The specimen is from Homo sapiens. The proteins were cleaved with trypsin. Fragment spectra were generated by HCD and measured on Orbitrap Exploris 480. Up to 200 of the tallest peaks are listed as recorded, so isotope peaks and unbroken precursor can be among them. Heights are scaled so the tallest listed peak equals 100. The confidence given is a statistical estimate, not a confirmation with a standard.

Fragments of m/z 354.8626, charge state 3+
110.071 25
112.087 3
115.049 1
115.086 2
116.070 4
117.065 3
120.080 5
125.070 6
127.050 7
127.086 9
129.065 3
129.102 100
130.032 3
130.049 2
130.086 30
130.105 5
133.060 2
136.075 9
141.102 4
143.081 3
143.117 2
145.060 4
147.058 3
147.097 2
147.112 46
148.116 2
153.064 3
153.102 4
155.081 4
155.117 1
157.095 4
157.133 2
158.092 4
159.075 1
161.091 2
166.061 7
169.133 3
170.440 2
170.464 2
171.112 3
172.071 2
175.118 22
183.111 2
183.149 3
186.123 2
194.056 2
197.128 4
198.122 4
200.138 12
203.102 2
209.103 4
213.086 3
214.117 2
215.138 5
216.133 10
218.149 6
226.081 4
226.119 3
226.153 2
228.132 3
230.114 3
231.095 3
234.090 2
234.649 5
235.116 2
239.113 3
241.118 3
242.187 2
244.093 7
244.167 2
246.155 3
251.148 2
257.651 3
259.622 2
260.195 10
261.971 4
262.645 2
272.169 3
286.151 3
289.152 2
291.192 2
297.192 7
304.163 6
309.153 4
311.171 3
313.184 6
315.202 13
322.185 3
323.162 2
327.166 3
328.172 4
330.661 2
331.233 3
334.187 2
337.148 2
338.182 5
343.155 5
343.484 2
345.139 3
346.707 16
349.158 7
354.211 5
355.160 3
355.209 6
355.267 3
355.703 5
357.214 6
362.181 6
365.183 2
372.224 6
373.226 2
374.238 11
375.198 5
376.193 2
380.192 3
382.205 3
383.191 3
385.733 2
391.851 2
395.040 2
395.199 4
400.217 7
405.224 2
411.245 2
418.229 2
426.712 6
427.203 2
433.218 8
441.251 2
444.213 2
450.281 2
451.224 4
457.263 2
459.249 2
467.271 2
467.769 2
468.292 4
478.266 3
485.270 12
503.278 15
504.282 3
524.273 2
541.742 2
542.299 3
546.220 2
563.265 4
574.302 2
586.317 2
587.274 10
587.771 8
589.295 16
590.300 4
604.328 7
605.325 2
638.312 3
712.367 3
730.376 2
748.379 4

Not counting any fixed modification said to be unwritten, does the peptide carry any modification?
Modifications to report: none.

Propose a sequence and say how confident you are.
1. SKVGSTENIK [very strong]

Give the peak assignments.
ion	m/z
y1-18	129.102
y1	147.112
y1-17	130.086
y4	503.278
b3	315.202
y4-18	485.270
y3	374.238
b2	216.133
y2	260.195
y5	604.328
b3-18	297.192
b4	372.224
y3-17	357.214
b2-18	198.122
y7	748.379
int. TEN	345.139
y4+i	504.282
b5	459.249
y5-18	586.317
y7-18	730.376
y2-18	242.187
y1+i	148.116
b4+i	373.226

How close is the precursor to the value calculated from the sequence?
The calculated value is m/z 354.8645, and the resulting error is -5.4 ppm.

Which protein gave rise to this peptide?
Microtubule-associated protein 4 (MAP4, P27816), residues 937 to 946.

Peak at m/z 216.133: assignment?
The peak at m/z 216.133 is assigned to b2, which represents the first 2 residues (SK), charge 1+.

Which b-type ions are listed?
b2, b3, b4 and b5.